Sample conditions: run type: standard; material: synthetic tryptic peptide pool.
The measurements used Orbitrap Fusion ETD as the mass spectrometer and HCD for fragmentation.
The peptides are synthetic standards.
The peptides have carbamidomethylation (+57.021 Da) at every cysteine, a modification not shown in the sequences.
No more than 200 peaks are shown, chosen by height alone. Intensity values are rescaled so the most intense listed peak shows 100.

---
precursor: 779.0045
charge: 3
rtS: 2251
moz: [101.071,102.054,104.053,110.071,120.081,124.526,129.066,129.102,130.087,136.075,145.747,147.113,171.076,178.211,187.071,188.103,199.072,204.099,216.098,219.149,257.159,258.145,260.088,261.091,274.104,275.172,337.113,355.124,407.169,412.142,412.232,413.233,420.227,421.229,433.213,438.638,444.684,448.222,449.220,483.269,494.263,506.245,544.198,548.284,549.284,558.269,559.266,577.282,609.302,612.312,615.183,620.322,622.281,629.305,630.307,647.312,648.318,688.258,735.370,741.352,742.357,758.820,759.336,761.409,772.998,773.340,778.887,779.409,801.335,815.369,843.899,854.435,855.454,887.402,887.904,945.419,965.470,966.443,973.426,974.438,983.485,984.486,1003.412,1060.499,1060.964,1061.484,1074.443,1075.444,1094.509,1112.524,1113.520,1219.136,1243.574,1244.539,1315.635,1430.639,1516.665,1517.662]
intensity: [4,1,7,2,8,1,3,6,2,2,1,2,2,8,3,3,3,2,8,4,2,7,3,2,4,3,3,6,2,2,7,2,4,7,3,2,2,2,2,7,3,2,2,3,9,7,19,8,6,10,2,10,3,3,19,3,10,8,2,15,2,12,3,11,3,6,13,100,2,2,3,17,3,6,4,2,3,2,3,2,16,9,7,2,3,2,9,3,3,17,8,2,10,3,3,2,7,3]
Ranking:
  QSSSGDSGISDAMEELEEAHQK | 99%
PTMs: none
Calculated monoisotopic mass: 2333.9918 Da
Explained intensity: 46%
Explained peaks: 147.113 is y1+; 275.172 is y2+; 412.232 is y3+; 483.269 is y4+; 612.312 is y5+; 741.352 is y6+; 854.435 is y7+; 983.485 is y8+; 1112.524 is y9+; 1243.574 is y10+; 622.281 is y10++; 1516.665 is y13+; 758.820 is y13++; 815.369 is y14++; 843.899 is y15++; 887.402 is y16++; 973.426 is y18++; 216.098 is b2+; 129.102 is y1-H2O+; 130.087 is y1-NH3+; 257.159 is y2-H2O+; 258.145 is y2-NH3+; 965.470 is y8-H2O+; 966.443 is y8-NH3+; 1094.509 is y9-H2O+; 199.072 is b2-NH3+; 544.198 is b6-H2O+; 688.258 is b8-H2O+; 801.335 is b9-H2O+; 1003.412 is b11-H2O+; 1074.443 is b12-H2O+; 101.071 is a1+; 188.103 is a2+; 772.998 is p-H2O+++; 773.340 is p-NH3+++; 187.071 is internal DA; 260.088 is internal SGD; 261.091 is internal ME; 274.104 is internal SDA; 102.054 is immonium E; 104.053 is immonium M; 110.071 is immonium H; 413.233 is y3+ isotope; 742.357 is y6+ isotope; 887.904 is y16++ isotope; 984.486 is y8+ isotope; 1075.444 is b12-H2O+ isotope; 1113.520 is y9+ isotope; 1517.662 is y13+ isotope